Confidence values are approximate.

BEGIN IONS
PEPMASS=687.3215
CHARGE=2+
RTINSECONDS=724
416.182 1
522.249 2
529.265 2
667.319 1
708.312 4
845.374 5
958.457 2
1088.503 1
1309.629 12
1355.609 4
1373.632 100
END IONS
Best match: [+26.0157]-LM[+15.9949]ELHGEGSSSGK (40%)
Marked peaks: b3 416.182 | y6 522.249 | b4 529.265 | y8 708.312 | y9 845.374 | y10 958.457 | precursor 1373.632

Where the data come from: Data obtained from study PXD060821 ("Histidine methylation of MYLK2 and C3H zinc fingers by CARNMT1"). The study's record names Caenorhabditis elegans and Homo sapiens. The study characterises CARNMT1 as a protein histidine methyltransferase and identifies its cellular substrates. Extracts, subcellular fractions and GFP-Trap purified RNF113A-GFP from wild-type and CARNMT1 knockout HEK293-derived Flp-In T-REx cells were analysed by protein mass spectrometry to find histidine methylation present in wild type but missing in knockout cells. Recorded for this sample: strain: Flp-In T-REx 293 (HEK293-derived). The digesting enzyme was trypsin. The spectra were recorded on timsTOF Pro.